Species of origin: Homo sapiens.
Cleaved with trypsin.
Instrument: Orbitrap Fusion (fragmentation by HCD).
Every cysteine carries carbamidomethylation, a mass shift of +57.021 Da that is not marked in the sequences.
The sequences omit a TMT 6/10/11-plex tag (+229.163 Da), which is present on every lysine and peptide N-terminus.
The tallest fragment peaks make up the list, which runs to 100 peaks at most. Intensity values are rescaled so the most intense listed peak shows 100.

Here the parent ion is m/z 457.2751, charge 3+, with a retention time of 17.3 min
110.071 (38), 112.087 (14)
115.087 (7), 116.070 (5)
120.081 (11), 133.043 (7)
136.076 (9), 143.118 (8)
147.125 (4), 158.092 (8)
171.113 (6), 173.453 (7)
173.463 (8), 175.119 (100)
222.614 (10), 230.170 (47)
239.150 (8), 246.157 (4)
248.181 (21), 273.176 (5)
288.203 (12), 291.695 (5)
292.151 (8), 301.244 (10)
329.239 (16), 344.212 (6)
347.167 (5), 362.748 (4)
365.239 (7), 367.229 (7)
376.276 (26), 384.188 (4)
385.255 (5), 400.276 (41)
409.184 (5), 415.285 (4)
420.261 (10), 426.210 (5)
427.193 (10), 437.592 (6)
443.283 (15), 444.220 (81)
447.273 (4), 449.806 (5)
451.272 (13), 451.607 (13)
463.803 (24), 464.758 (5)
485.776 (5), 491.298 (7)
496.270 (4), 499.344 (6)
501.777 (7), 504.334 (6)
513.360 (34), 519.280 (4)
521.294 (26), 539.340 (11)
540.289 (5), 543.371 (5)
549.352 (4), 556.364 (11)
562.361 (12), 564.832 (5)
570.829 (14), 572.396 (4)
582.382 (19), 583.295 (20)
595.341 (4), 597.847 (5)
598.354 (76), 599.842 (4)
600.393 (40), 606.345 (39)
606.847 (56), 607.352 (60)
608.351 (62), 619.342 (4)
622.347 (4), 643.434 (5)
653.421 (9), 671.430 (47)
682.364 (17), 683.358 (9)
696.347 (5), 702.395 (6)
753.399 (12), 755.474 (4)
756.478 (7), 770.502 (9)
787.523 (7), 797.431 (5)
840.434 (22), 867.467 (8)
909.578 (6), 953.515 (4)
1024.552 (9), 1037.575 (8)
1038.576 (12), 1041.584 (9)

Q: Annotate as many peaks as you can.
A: 112.087 (R-NH3 immonium), 143.118 (int. AV-CO), 158.092 (y1-NH3), 171.113 (int. AV), 175.119 (y1), 222.614 (y4++), 230.170 (cleaved tag), 292.151 (y5-NH3++), 301.244 (a1), 329.239 (b1), 347.167 (y3), 400.276 (b2), 426.210 (y4-H2O), 427.193 (y4-NH3), 444.220 (y4), 451.272 (parent-H2O+++), 451.607 (parent-H2O+++ iso1), 463.803 (b7++), 485.776 (y9++), 513.360 (b3), 521.294 (y10++), 572.396 (a4), 582.382 (b4-H2O), 583.295 (y5-NH3), 598.354 (b10++), 600.393 (b4), 643.434 (a5), 653.421 (b5-H2O), 671.430 (b5), 682.364 (y6-NH3), 753.399 (y7-NH3), 770.502 (b6), 840.434 (y8-NH3), 909.578 (b7-NH3), 953.515 (y9-NH3), 1024.552 (y10-NH3), 1041.584 (y10)

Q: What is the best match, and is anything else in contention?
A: VALSAVRPGDR (almost certain)

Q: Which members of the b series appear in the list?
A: b1, b2, b3, b4, b5, b6, b7 and b10.

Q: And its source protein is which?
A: Indian hedgehog protein (IHH, Q14623), residues 218 to 228.